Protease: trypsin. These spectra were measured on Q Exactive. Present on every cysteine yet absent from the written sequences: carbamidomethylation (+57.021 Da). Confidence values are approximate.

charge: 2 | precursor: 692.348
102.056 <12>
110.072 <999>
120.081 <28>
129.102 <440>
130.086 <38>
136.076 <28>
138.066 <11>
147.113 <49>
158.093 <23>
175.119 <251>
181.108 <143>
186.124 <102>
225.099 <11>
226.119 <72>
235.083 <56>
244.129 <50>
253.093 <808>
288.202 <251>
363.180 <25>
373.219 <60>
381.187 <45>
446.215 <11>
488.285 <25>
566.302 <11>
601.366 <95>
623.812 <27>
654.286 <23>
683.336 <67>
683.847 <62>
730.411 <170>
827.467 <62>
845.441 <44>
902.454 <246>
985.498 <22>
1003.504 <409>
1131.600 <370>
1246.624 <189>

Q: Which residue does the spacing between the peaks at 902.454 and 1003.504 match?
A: A residue mass of 101.048, that of threonine (T), matches the observed gap of 101.050.

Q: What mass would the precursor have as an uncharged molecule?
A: 1382.681 Da, calculated as (m/z − 1.00728) × 2.

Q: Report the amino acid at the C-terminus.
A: R, that is, arginine.

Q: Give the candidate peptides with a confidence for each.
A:
1. HDKTGDELAELR	0.99

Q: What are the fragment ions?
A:
- 102.06: immonium E
- 110.07: immonium H
- 158.09: y1-NH3
- 175.12: y1
- 225.10: a2
- 235.08: b2-H2O
- 244.13: internal DK
- 253.09: b2
- 288.20: y2
- 363.18: b3-H2O
- 381.19: b3
- 488.29: y4
- 566.30: y10++
- 601.37: y5
- 623.81: y11++
- 654.29: b6
- 683.34: prec-H2O++
- 730.41: y6
- 845.44: y7
- 902.45: y8
- 985.50: y9-H2O
- 1003.50: y9
- 1131.60: y10
- 1246.62: y11

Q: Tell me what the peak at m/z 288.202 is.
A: It is y2 at m/z 288.202: the last 2 residues (LR), charge 1+.